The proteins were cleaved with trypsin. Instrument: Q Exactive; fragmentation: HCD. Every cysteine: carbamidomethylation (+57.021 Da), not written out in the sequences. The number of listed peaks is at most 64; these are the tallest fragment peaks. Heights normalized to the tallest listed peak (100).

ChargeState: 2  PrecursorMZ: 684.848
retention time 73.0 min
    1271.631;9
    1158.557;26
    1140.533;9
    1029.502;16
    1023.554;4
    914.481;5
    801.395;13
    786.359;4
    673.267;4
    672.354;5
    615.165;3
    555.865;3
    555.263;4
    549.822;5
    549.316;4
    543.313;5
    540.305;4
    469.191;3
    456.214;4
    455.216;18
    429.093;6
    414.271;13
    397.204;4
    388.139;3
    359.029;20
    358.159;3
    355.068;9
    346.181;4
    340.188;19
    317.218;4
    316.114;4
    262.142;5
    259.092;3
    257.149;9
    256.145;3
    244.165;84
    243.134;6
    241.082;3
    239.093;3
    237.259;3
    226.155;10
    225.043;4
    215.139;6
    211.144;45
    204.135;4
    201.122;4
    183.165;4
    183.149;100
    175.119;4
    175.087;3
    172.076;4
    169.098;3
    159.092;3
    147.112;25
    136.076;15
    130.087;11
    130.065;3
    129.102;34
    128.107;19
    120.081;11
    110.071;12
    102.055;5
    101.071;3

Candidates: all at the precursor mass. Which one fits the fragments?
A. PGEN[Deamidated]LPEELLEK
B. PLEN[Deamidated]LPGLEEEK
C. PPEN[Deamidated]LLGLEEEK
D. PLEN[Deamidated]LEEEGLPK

Choice D, PLEN[Deamidated]LEEEGLPK. Matched b and y ions by option: 2 for A, 9 for B, 2 for C and 13 for D.

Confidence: 99%
Peaks accounted for: [(102.055, "imm E"), (129.102, "y1-18"), (130.087, "y1-17"), (147.112, "y1"), (183.149, "a2"), (211.144, "b2"), (215.139, "int LE-28"), (226.155, "y2-18"), (241.082, "int EE-18"), (243.134, "int LE"), (244.165, "y2"), (259.092, "int EE"), (316.114, "int EEG"), (340.188, "b3"), (358.159, "int LEN[Deamidated]"), (397.204, "int EGLP"), (414.271, "y4"), (455.216, "b4"), (543.313, "y5"), (672.354, "y6"), (801.395, "y7"), (914.481, "y8"), (1029.502, "y9"), (1140.533, "y10-18"), (1158.557, "y10"), (1271.631, "y11")]